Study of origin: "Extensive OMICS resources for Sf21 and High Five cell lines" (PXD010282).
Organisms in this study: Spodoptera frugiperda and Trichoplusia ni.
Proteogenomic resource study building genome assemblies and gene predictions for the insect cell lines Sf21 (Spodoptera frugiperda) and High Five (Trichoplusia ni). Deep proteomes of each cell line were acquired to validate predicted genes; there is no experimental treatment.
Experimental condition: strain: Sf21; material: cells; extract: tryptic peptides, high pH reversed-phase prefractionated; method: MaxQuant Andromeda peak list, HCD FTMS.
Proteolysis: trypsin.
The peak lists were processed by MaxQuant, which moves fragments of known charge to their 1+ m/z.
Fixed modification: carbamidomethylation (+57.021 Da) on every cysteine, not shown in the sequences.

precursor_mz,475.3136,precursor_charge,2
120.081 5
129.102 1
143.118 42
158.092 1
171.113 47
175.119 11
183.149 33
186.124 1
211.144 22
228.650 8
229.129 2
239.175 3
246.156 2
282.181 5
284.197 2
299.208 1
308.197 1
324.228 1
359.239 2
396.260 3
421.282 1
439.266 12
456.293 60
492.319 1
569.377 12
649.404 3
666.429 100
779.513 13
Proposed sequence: AVLPLPLAR (confidence 99%)
Calculated mass: 948.6120 Da
Error: +0.6 ppm
Intensity explained: 96%
Bond coverage: 7 of 8
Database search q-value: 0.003
Neutral mass: 948.613 Da
Cleavage: one end was not made by the enzyme
Residues whose order the peaks leave open: A1-V2
What each peak is: a2 143.118; y1-NH3 158.092; b2 171.113; y1 175.119; int LP-CO 183.149; int LP 211.144; y4++ 228.650; y2-NH3 229.129; y2 246.156; int PLA 282.181; b3 284.197; int PLP 308.197; int LPL 324.228; y3 359.239; int LPLP 421.282; y4-NH3 439.266; y4 456.293; int PLPLA 492.319; y5 569.377; y6-NH3 649.404; y6 666.429; y7 779.513